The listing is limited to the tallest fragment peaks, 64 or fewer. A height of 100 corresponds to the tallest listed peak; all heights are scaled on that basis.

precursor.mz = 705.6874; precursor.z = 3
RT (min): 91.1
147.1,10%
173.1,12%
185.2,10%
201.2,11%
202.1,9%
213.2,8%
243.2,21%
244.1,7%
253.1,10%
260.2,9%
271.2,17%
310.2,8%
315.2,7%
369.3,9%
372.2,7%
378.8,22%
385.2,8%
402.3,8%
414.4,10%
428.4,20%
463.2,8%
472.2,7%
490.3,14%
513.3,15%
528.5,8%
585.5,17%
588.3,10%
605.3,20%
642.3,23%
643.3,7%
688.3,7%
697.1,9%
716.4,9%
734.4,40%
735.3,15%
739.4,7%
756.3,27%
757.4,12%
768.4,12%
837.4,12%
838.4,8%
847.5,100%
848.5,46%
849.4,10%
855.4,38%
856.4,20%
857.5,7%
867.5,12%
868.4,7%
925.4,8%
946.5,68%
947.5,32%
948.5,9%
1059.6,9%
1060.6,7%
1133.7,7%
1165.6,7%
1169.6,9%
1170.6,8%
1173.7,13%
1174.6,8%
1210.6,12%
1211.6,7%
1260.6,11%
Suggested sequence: [+42.0106]-VENQENVSNLVIEDTELK [75%]
Matched peaks:
  847.5 y7
  946.5 y8
  848.5 y7 M+1
  734.4 y6
  855.4 b7
  947.5 y8 M+1
  756.3 b6
  642.3 b5
  243.2 a2 or y2-NH3
  605.3 y5
  856.4 b7 M+1
  271.2 b2
  585.5 b10(2+)
  735.3 y6 M+1
  513.3 b4
  490.3 y4
  1173.7 y10
  837.4 b7-H2O
  757.4 b6 M+1
  1260.6 y11
  147.1 y1
  253.1 b2-H2O
  588.3 y5-NH3
  1059.6 y9
  260.2 y2
  716.4 y6-H2O
  1169.6 b10
  385.2 b3
  1174.6 y10 M+1
  925.4 b8-NH3
  739.4 b6-NH3
  1060.6 y9 M+1
  372.2 y3-NH3
  643.3 b5 M+1

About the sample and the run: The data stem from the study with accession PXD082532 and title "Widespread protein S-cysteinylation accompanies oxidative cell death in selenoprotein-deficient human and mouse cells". Species in the dataset: Homo sapiens and Mus musculus. The study asks whether disrupting selenocysteine metabolism upstream of GPX4 drives oxidative cell death, measuring protein S-cysteinylation. PSTK-knockout human HT-1080 cells and Txnrd1-knockout mouse Pfa1 cells were treated with or without buthionine sulfoximine to deplete glutathione, in the presence of liproxstatin-1, and cysteinylated, NEM-capped and unmodified cysteines were quantified in the same run. Sample details: extract: in-gel tryptic digest. Cleavage enzyme: trypsin. Instrument and fragmentation method: Orbitrap Fusion Lumos, HCD. Fragment m/z values are accurate only to about 0.5.